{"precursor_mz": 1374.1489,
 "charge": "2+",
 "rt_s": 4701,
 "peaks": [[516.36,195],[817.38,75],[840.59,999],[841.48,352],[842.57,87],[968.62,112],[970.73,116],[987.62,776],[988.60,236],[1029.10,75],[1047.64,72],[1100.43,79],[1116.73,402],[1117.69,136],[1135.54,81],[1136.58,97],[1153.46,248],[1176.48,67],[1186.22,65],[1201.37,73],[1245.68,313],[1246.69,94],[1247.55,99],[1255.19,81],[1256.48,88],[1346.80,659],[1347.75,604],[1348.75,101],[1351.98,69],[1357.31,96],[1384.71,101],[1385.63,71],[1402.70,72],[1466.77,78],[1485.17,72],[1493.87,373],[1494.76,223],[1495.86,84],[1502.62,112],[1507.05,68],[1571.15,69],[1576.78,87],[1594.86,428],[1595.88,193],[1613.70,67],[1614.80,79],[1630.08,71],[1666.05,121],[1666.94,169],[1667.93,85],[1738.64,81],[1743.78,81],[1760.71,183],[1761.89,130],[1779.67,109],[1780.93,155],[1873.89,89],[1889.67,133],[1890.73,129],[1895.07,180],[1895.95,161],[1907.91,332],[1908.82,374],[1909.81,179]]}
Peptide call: SSALEMAYDNATFTEEFPQVLIDR [99%]
Mods: none
Elemental formula: C121H183N29O42S
Calculated mass: 2746.2796 Da
Protein match: peptidylprolyl isomerase (SAMN02745229_02858, A0A1M6A0D5)
Protein positions: 255-278
Taxon: Butyrivibrio fibrisolvens
Ions assigned:
| m/z | ion |
|---|---|
| 516.36 | y4 |
| 840.59 | y7 |
| 841.48 | y7 isotope |
| 968.62 | b9 |
| 987.62 | y8 |
| 988.60 | y8 isotope |
| 1116.73 | y9 |
| 1117.69 | y9 isotope |
| 1135.54 | b11-H2O |
| 1136.58 | b11-NH3 |
| 1153.46 | b11 |
| 1186.22 | y20-H2O++ |
| 1245.68 | y10 |
| 1246.69 | y10 isotope |
| 1346.80 | y11 |
| 1347.75 | y11 isotope |
| 1384.71 | b13-NH3 |
| 1385.63 | b13-NH3 isotope |
| 1493.87 | y12 |
| 1494.76 | y12 isotope |
| 1502.62 | b14 |
| 1576.78 | y13-H2O |
| 1594.86 | y13 |
| 1595.88 | y13 isotope |
| 1613.70 | b15-H2O |
| 1614.80 | b15-NH3 |
| 1666.05 | y14 |
| 1743.78 | b16-NH3 |
| 1760.71 | b16 |
| 1761.89 | b16 isotope |
| 1895.07 | y16 |
| 1895.95 | y16 isotope |
| 1907.91 | b17 |
| 1908.82 | b17 isotope |

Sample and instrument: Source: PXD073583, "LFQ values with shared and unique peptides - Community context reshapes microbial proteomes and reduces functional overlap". Synthetic consortia of gut-derived bacteria were grown as single cultures, pairwise cultures and four-member communities in YCFA medium with wheat straw fiber or fructose as the carbon source. Proteomes of cell pellets and supernatants were profiled to test how community partners, versus carbon source, shape each species' protein abundance and functional overlap. Sample conditions: medium: YCFA medium. Cleavage enzyme: trypsin. Fragmentation method: CID. MS2 resolution: low (0.5 m/z tolerance).